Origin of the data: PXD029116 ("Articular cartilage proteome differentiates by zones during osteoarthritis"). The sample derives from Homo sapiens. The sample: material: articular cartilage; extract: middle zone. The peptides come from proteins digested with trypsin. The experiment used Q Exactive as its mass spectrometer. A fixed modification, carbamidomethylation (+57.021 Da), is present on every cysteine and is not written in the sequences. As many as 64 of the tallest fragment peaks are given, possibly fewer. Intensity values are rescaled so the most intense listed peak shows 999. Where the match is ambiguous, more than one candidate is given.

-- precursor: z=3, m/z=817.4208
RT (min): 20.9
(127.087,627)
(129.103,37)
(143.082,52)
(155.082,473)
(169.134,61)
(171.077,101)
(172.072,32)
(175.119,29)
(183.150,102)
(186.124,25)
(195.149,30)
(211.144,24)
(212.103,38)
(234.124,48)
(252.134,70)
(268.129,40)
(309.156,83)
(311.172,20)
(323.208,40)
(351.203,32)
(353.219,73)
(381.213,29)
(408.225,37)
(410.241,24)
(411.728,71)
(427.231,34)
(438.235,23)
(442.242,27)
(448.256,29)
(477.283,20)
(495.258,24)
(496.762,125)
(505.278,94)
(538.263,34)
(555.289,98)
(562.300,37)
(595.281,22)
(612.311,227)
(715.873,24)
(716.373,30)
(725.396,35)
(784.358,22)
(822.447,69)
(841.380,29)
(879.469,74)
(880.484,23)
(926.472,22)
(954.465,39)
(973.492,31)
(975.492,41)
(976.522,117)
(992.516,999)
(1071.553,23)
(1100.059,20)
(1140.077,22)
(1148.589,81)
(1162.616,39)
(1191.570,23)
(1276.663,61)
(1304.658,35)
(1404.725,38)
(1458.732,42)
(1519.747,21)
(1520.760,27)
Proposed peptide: GPPGPVGPSGKDGANGIP(ox)GPIGP(ox)P(ox)GPR
Assignment confidence: 65%
Close rivals: none
Observed mass: 2449.241 Da
Fragment ions:
127.09  a_2+
143.08  int(P(ox)G-CO)
155.08  b_2+
171.08  int(P(ox)G)
172.07  int(NG)
175.12  y_1+
183.15  int(PI-CO)
186.12  int(GK)
211.14  int(PI)
234.12  b_3-H2O+
252.13  b_3+
268.13  int(P(ox)GP)
309.16  b_4+
311.17  int(GPVG)
351.20  int(PGPV)
381.21  int(IP(ox)GP)
408.23  int(PGPVG)
411.73  y_8++
438.24  int(PVGPS)
442.24  y_4+
448.26  int(PPGPV)
477.28  a_6+
495.26  int(PVGPSG)
496.76  y_10++
505.28  b_6+
538.26  y_5-NH3+
555.29  y_5+
562.30  b_7+
595.28  y_6-NH3+
612.31  y_6+
725.40  y_7+
822.45  y_8+
879.47  y_9+
973.49  y_21++
975.49  y_10-NH3+
992.52  y_10+
1071.55  y_23++
1100.06  y_24++
1140.08  y_25-NH3++
1148.59  y_25++
1162.62  y_12+
1276.66  y_13+
1404.73  y_15+
1458.73  b_17+
1519.75  y_16+
1520.76  y_16+ 13C